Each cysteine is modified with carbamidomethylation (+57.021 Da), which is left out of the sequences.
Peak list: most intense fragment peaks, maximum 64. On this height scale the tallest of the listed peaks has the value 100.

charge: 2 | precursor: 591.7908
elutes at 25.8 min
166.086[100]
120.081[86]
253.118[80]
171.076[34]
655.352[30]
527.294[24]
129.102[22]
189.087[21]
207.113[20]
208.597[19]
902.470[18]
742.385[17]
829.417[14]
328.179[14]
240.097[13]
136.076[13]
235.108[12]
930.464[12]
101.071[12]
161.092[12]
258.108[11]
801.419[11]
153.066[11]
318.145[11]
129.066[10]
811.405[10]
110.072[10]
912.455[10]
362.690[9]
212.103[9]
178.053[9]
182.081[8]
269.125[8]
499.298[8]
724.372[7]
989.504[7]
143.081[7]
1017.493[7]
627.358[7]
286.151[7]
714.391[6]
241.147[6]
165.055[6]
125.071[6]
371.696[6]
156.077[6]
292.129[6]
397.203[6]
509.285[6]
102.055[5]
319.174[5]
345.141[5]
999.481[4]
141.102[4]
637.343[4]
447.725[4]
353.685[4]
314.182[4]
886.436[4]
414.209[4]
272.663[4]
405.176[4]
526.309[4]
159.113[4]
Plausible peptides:
- ERAGIQSSTSF | very high
PTMs: none | Formula: C49H79N15O19 | Intensity explained: 72% | Bonds covered: 8 of 10 | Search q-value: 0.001 | Observed mass: 1181.567 Da
Assignments: 101.071 imm. Q | 102.055 a1 | 120.081 imm. F | 129.066 internal-AG | 161.092 internal-ST-CO | 166.086 y1 | 171.076 internal-ST-H2O | 189.087 internal-ST | 235.108 y2-H2O | 253.118 y2 | 269.125 b2-NH3 | 286.151 b2 | 319.174 b6-H2O^2+ | 328.179 b6^2+ | 362.690 b7-H2O^2+ | 371.696 b7^2+ | 414.209 b4 | 499.298 a5 | 509.285 b5-H2O | 527.294 b5 | 627.358 a6 | 637.343 b6-H2O | 655.352 b6 | 714.391 a7 | 724.372 b7-H2O | 742.385 b7 | 801.419 a8 | 811.405 b8-H2O | 829.417 b8 | 902.470 a9 | 912.455 b9-H2O | 930.464 b9 | 989.504 a10 | 999.481 b10-H2O | 1017.493 b10

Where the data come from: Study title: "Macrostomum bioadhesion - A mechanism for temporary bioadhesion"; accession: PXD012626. Origin (species): Macrostomum lignano. Experimental condition: strain: DV1; material: adhesive footprints. Enzymatic digestion was performed using chymotrypsin. The spectra come from Q Exactive, and fragmentation was by HCD.